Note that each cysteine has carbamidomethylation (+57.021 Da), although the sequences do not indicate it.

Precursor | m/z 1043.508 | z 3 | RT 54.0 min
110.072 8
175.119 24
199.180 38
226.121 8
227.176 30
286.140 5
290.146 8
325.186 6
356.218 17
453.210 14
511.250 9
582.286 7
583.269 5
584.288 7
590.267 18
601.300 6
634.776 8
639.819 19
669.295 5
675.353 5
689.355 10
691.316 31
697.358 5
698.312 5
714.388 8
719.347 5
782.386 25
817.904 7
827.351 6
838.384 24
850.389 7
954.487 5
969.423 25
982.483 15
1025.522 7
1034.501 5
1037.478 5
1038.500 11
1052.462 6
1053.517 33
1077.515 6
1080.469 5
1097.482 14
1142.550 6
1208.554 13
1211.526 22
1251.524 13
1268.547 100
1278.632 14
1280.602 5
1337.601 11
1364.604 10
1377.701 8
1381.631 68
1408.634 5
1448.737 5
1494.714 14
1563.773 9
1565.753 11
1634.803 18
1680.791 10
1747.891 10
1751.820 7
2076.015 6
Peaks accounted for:
m/z 175.119: y1 +R
m/z 290.146: y2 +D
m/z 453.210: y3 +Y
m/z 590.267: y4 +H
m/z 691.316: y5 +T
m/z 838.384: y6 +F
m/z 969.423: y7 +M
m/z 1097.482: y8 +Q
m/z 1211.526: y9 +N
m/z 1268.547: y10 +G
m/z 634.776: y10++
m/z 1381.631: y11 +L
m/z 1494.714: y12 +I
m/z 1565.753: y13 +A
m/z 1680.791: y14 +D
m/z 1751.820: y15 +A
m/z 1038.500: y18++ +PQV
m/z 1142.550: y20++ +HA
m/z 227.176: b2 +LL
m/z 356.218: b3 +E
m/z 601.300: b5 +MN
m/z 714.388: b6 +L
m/z 982.483: b8 +MH
m/z 1053.517: b9 +A
m/z 1278.632: b11 +PQ
m/z 639.819: b11++
m/z 1377.701: b12 +V
m/z 689.355: b12++
m/z 1448.737: b13 +A
m/z 1563.773: b14 +D
m/z 782.386: b14++
m/z 1634.803: b15 +A
m/z 817.904: b15++
m/z 1747.891: b16 +I
m/z 1251.524: y10-NH3
m/z 1364.604: y11-NH3
m/z 697.358: b6-NH3
m/z 199.180: a2
m/z 954.487: a8
m/z 1025.522: a9
m/z 286.140: internal VAD
m/z 325.186: internal PQV
m/z 511.250: internal PQVAD
m/z 582.286: internal PQVADA
m/z 110.072: immonium H
Proposed peptide: LLEMNLMHAPQVADAILGNQMFTHYDR [99%]
Modifications: none; Calculated monoisotopic mass: 3127.5042 Da; Intensity explained: 86%; Organism: Bos taurus; Observed mass: 3127.502 Da

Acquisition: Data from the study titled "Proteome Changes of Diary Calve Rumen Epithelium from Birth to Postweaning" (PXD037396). In terms of species, the sample is from Bos taurus. Experimental condition: strain: Holstein; material: rumen epithelium. Enzyme: trypsin. Fragmentation by HCD; spectra measured on Q Exactive HF.